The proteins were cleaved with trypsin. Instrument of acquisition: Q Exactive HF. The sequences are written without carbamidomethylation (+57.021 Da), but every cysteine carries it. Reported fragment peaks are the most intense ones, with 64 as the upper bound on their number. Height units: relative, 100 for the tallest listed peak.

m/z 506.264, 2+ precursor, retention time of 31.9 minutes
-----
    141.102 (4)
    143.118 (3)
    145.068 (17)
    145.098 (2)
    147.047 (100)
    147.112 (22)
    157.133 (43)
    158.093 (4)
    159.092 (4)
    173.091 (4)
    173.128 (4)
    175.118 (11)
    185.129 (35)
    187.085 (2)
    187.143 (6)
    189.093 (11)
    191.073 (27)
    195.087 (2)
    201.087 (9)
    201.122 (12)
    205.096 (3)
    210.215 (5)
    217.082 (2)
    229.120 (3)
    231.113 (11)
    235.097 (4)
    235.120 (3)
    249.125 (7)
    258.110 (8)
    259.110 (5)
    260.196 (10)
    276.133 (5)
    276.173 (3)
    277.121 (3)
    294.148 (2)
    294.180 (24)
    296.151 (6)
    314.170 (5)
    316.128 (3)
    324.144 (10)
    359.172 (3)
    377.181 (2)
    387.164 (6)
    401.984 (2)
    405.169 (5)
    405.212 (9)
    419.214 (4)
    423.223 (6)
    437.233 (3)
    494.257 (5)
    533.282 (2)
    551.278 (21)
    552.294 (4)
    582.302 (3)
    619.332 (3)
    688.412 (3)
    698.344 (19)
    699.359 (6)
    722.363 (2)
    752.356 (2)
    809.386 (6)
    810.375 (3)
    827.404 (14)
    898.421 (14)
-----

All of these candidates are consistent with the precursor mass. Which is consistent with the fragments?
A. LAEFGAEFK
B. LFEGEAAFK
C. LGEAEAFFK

Option: A; peptide: LAEFGAEFK.

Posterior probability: 99%
Matched peaks: y1+ at 147.11; a2+ at 157.13; b2+ at 185.13; internal-GAE at 258.11; internal-FGA at 276.13; y2+ at 294.18; b3+ at 314.17; y3-H2O+ at 405.21; y3+ at 423.22; y4+ at 494.26; y5-H2O+ at 533.28; y5+ at 551.28; y6+ at 698.34; y7-H2O+ at 809.39; y7-NH3+ at 810.38; y7+ at 827.40; y8+ at 898.42